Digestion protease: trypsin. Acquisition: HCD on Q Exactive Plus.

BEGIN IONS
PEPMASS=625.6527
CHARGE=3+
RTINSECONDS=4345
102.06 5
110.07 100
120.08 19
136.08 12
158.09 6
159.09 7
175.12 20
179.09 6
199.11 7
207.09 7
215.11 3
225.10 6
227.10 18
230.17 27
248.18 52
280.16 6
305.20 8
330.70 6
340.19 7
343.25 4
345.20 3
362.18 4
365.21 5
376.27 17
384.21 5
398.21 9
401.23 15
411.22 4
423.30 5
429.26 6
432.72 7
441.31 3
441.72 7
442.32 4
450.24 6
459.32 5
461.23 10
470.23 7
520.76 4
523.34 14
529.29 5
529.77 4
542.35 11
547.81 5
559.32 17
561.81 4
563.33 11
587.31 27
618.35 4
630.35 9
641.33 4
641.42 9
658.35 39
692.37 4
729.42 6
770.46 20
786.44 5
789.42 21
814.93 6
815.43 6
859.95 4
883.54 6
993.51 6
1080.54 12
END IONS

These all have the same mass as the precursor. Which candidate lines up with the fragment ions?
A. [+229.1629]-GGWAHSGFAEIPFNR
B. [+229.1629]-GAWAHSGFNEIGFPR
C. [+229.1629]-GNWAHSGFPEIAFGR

Answer: C ([+229.1629]-GNWAHSGFPEIAFGR). b and y ions that find a matching peak: 3 for A, 1 for B and 13 for C.

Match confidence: 99%
Assigned peaks: 102.06 -> imm(E) | 110.07 -> imm(H) | 120.08 -> imm(F) | 158.09 -> y1-NH3 | 159.09 -> imm(W) | 175.12 -> y1 | 199.11 -> internal PE-CO | 207.09 -> internal HS-H2O | 215.11 -> y2-NH3 | 225.10 -> internal HS | 227.10 -> internal PE | 230.17 -> intact tag | 340.19 -> internal PEI | 362.18 -> y3-NH3 | 384.21 -> b2-NH3 | 398.21 -> b5^2 | 401.23 -> b2 | 411.22 -> internal PEIA | 432.72 -> b6-H2O^2 | 441.72 -> b6^2 | 450.24 -> y4 | 461.23 -> b7-H2O^2 | 470.23 -> b7^2 | 559.32 -> a3 | 563.33 -> y5 | 587.31 -> b3 | 630.35 -> a4 | 658.35 -> b4 | 692.37 -> y6 | 789.42 -> y7 | 993.51 -> y9 | 1080.54 -> y10